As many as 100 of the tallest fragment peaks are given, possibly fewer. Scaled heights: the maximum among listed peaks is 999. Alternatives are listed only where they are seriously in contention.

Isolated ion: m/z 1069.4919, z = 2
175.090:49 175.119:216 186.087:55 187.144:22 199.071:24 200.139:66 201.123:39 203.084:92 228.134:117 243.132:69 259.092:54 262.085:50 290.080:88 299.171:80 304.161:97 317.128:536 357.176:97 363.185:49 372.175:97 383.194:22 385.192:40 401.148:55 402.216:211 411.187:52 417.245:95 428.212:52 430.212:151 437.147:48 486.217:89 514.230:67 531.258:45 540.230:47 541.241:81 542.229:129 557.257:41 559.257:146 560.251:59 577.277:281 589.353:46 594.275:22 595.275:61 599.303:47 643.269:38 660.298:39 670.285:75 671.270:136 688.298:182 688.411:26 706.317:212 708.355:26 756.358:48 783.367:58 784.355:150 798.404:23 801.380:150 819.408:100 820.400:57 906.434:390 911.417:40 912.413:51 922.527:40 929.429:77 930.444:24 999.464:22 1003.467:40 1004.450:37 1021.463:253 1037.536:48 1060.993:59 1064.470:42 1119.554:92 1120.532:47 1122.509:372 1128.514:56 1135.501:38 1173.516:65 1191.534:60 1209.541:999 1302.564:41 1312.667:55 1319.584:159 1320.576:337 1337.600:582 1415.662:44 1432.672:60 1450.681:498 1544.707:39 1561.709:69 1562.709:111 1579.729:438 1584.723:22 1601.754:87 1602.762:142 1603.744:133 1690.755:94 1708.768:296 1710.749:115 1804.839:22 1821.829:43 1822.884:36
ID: MANLEELQSTDSLEC[+57.0215]LER
Probability: 0.99
Alternative assignments: none
Molecular formula: C86H144N24O35S2; Monoisotopic mass: 2136.9667 Da; Error: +1.2 ppm; Intensity explained: 79%; Source protein: Integrator complex subunit 14 (INTS14, Q96SY0); Stretches of unproven order: M1-A2
Assignments: 175.119: y1, 304.161: y2, 417.245: y3, 577.277: y4, 706.317: y5, 819.408: y6, 906.434: y7, 1021.463: y8, 1122.509: y9, 1209.541: y10, 1337.600: y11, 1450.681: y12, 1579.729: y13, 1708.768: y14, 203.084: b2, 317.128: b3, 430.212: b4, 559.257: b5, 688.298: b6, 801.380: b7, 1319.584: b12, 1432.672: b13, 1561.709: b14, 560.251: y4-17, 1191.534: y10-18, 1320.576: y11-17, 660.298: y11-18^2, 1562.709: y13-17, 1690.755: y14-18, 1804.839: y15-17, 541.241: b5-18, 542.229: b5-17, 670.285: b6-18, 671.270: b6-17, 783.367: b7-18, 784.355: b7-17, 912.413: b8-17, 175.090: a2, 402.216: a4, 531.258: a5, 186.087: internal-AN, 200.139: internal-NL-28, 201.123: internal-SL, 228.134: internal-NL, 243.132: internal-LE, 259.092: internal-EE, 262.085: internal-EC[+57.0215]-28, 290.080: internal-EC[+57.0215], 299.171: internal-ANL, 357.176: internal-NLE, 372.175: internal-LEE, 428.212: internal-ANLE, 486.217: internal-NLEE

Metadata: The biological source of the sample is Homo sapiens. Sample conditions: strain: LoVo. Note that fragmentation was by HCD.